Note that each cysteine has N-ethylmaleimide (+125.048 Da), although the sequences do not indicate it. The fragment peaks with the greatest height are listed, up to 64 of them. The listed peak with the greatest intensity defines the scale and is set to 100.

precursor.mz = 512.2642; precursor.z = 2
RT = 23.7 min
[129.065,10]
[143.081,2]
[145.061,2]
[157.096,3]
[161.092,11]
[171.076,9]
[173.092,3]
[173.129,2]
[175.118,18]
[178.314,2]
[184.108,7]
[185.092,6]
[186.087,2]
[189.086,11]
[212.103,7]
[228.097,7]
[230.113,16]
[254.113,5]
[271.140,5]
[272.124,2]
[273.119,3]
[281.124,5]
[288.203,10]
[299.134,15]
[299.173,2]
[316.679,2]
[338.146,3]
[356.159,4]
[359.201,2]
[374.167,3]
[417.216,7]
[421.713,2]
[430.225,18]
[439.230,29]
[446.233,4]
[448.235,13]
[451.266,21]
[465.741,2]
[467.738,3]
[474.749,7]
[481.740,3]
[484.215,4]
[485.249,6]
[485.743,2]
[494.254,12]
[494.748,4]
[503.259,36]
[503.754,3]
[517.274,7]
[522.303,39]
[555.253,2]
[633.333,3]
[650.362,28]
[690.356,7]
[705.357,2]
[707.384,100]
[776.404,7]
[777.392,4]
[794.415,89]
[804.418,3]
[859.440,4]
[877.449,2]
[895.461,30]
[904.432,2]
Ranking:
  GATSGQAYIR (confident, 99%)
Formula: C43H70N14O15
Cleavages seen: 8 of 9
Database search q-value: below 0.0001
Precursor neutral mass: 1022.514 Da
Peptide ends: one end was not made by the enzyme
Fragment ions: 175.118 (y1), 288.203 (y2), 451.266 (y3), 522.303 (y4), 650.362 (y5), 707.384 (y6), 794.415 (y7), 895.461 (y8), 448.235 (y8^2+), 129.065 (b2), 230.113 (b3), 374.167 (b5), 633.333 (y5-NH3), 690.356 (y6-NH3), 776.404 (y7-H2O), 777.392 (y7-NH3), 877.449 (y8-H2O), 439.230 (y8-H2O^2+), 474.749 (y9-H2O^2+), 212.103 (b3-H2O), 299.134 (b4-H2O), 356.159 (b5-H2O), 484.215 (b6-H2O), 555.253 (b7-H2O), 503.259 (precursor-H2O^2+), 503.754 (precursor-NH3^2+), 145.061 (int. SG), 161.092 (int. TS-CO), 171.076 (int. TS-H2O), 173.092 (int. AT), 186.087 (int. GQ), 189.086 (int. TS), 273.119 (int. SGQ)

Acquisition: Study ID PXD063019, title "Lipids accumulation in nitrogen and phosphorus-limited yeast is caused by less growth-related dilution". The study covers Yarrowia lipolytica and Rhodotorula toruloides. The sample: strain: IFO0880; material: cells; method: label-free data-dependent acquisition, Orbitrap Fusion Lumos. Protease for the digest: trypsin. Precursor fragmentation: HCD.